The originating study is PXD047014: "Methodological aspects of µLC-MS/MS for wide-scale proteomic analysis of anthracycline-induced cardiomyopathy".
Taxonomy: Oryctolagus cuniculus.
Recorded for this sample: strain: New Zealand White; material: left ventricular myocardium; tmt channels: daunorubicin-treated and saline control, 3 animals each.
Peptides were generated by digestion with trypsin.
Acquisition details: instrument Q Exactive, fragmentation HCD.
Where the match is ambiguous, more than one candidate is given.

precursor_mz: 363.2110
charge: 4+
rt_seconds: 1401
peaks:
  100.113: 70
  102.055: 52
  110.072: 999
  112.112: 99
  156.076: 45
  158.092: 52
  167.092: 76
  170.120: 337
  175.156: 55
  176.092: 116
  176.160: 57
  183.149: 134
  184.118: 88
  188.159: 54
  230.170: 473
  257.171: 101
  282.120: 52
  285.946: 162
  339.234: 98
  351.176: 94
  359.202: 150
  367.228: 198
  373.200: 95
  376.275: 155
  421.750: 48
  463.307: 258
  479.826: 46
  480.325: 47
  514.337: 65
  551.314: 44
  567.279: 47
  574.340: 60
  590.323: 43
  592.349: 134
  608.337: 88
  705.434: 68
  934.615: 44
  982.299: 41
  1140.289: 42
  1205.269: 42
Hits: {"(tmt)-HPSGHLESK(tmt)": "almost certain, 99%"}
Modified residues: a TMT 6/10/11-plex tag on the N-terminus and a TMT 6/10/11-plex tag on K9; Precursor error: +0.5 ppm; Bonds covered: 7 of 8; Protein: Alpha-aminoadipic semialdehyde synthase, mitochondrial (AASS, G1T508); Location: 846-854; Species: Oryctolagus cuniculus
Marked peaks:
  102.06 immonium E
  110.07 immonium H
  184.12 b1++
  230.17 whole tag
  282.12 int. SGH
  339.23 a1
  367.23 b1
  373.20 b5++
  376.28 y1
  421.75 y5++
  463.31 y2
  551.31 b3
  574.34 y3-H2O
  590.32 b4-H2O
  592.35 y3
  608.34 b4
  705.43 y4